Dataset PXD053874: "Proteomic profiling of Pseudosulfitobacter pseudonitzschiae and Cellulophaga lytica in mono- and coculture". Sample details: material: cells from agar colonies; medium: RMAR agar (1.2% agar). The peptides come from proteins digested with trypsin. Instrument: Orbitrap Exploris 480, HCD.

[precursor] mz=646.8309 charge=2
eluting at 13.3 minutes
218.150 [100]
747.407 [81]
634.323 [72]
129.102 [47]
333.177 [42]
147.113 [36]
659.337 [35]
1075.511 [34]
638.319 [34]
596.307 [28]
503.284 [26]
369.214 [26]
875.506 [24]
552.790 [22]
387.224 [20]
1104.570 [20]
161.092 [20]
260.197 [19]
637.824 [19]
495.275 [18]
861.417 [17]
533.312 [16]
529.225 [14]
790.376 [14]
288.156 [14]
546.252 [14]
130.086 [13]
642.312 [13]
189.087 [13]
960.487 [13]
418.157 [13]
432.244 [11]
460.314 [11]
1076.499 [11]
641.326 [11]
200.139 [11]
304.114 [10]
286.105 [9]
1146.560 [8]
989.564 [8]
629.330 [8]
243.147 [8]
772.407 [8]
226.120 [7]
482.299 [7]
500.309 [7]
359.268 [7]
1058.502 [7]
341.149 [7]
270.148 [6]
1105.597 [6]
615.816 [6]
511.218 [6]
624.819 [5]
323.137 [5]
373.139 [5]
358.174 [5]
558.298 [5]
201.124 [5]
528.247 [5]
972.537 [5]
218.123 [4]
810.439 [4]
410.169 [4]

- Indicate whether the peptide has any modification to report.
  No modification to report.

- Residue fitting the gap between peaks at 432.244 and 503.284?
  Here the gap is 71.040, a match for alanine (A) with its residue mass of 71.037.

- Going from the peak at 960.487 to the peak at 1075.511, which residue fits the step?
  The spacing of 115.024 matches aspartate (D), whose residue mass is 115.027.

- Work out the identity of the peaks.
  y1+ (147.113), y2+ (218.150), y3+ (333.177), y4+ (432.244), y5+ (503.284), y6+ (634.323), y7+ (747.407), y8+ (875.506), y9++ (495.275), y10+ (1104.570), y10++ (552.790), y11++ (596.307), b2+ (189.087), b3+ (304.114), b4+ (418.157), b5+ (546.252), b6+ (659.337), b7+ (790.376), b8+ (861.417), b9+ (960.487), b10+ (1075.511), b11+ (1146.560), y1-H2O+ (129.102), y1-NH3+ (130.086), y2-H2O+ (200.139), y2-NH3+ (201.124), b3-H2O+ (286.105), b5-H2O+ (528.247), b5-NH3+ (529.225), b6-H2O+ (641.326), b6-NH3+ (642.312), a2+ (161.092), precursor-H2O++ (637.824), precursor-NH3++ (638.319), int. NK (243.147), int. DNK (358.174)

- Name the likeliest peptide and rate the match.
  TSDNKIMAVDAK (secure)

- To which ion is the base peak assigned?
  Ion: y2+. m/z: 218.150. Corresponds to the last 2 residues (AK), charge 1+.

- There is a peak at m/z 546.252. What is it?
  The annotation at m/z 546.252 is b5+, which stands for the first 5 residues (TSDNK), charge 1+.

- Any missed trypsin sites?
  Yes, 1: after K5.

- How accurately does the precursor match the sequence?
  The m/z calculates to 646.8294, so the error is +2.4 ppm.